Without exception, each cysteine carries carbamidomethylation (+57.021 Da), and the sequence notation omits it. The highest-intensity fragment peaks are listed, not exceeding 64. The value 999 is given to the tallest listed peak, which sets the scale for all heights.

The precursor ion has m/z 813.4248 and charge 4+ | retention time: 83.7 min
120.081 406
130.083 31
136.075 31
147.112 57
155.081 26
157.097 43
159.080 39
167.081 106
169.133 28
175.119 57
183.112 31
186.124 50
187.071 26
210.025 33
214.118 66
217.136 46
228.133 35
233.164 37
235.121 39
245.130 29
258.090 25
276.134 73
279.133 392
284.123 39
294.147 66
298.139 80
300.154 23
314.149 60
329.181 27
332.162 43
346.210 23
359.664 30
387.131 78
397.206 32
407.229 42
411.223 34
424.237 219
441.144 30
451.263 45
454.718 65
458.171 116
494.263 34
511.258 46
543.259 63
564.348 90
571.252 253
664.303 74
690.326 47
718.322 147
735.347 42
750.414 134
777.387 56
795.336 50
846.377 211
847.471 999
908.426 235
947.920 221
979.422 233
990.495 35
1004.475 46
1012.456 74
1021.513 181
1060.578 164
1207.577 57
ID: IMPHTEAQIVNVETGELTNLNVPGELYIR
Confidence: 0.90
Molecular formula: C143H232N38O46S
Calculated mass: 3249.6704 Da
Share of listed intensity explained: 41%
Source protein: Medium-chain acyl-CoA ligase ACSF2, mitochondrial (Acsf2, Q8VCW8)
Taxon: Mus musculus
Stretches of unproven order: I1-M2, P3-Q8, V10-L20, N21-V22, G24-E25, Y27-I28
Fragment assignments: immonium Y 136.075, y1 175.119, a2 217.136, b2 245.130, int PGE 284.123, int GEL 300.154, int LTN 329.181, int PGEL 397.206, y7(2+) 424.237, y3 451.263, b8(2+) 454.718, b9(2+) 511.258, y4 564.348, int PHTEAQ 664.303, y6 750.414, y7 847.471, b8 908.426, b9-17 1004.475, b9 1021.513, y9 1060.578

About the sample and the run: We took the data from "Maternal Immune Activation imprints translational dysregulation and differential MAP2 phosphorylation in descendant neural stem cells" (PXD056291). The sample was prepared from Mus musculus. Urea lysis, DTT/IAM, trypsin bead digestion, desalting and TiO2 phosphopeptide enrichment on AssayMAP Bravo; nanoLC (90 min gradient) on Q Exactive Plus, data-dependent HCD. Recorded for this sample: material: neural stem cell line from fetal forebrain. The protease here was trypsin.